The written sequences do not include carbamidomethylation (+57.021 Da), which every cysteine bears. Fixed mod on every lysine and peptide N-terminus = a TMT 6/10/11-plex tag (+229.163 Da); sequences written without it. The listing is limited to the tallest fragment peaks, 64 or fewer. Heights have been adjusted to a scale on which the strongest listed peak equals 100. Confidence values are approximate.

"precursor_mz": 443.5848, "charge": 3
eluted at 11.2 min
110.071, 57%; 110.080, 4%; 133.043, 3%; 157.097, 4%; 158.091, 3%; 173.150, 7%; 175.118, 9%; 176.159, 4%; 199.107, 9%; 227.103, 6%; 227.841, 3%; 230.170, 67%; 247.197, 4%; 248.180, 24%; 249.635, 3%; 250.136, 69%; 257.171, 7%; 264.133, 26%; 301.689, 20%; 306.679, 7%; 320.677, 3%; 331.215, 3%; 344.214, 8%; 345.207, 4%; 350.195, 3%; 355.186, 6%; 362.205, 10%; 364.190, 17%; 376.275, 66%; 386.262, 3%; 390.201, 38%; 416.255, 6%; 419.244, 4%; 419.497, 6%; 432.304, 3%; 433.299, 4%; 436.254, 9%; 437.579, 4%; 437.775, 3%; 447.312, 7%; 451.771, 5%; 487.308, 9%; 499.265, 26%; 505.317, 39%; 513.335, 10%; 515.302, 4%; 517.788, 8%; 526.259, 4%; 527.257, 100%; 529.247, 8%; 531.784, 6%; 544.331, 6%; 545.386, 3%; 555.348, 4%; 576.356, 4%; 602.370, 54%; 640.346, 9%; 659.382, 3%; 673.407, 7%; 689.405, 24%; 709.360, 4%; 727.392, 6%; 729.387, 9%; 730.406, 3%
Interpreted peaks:
m/z 376.28: y1 +K
m/z 505.32: y2 +E
m/z 602.37: y3 +P
m/z 301.69: y3^2
m/z 689.41: y4 +S
m/z 345.21: y4^2
m/z 390.20: b1 +C
m/z 527.26: b2 +H
m/z 264.13: b2^2
m/z 640.35: b3 +L
m/z 320.68: b3^2
m/z 364.19: b4^2 +S
m/z 487.31: y2-H2O
m/z 709.36: b4-H2O
m/z 355.19: b4-H2O^2
m/z 362.21: a1
m/z 499.27: a2
m/z 437.58: p-H2O^3
m/z 199.11: int. PE-CO
m/z 227.10: int. PE
m/z 110.07: imm H
m/z 133.04: imm C(cam)
m/z 230.17: whole tag
Best candidate: CHLSPEK
How sure: 0.99
Molecular formula: C52[13C]8H99N13[15N]2O16S | Precursor mass error: +0.1 ppm | Matched intensity: 67% | Measured neutral mass: 1327.733 Da | Stretches of unproven order: none

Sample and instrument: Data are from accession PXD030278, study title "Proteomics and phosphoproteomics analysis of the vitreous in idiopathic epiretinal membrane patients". Taxonomy: Homo sapiens. Recorded for this sample: material: vitreous humor. Digested with trypsin. Fragmentation was carried out by HCD, with Orbitrap Exploris 480 as the instrument.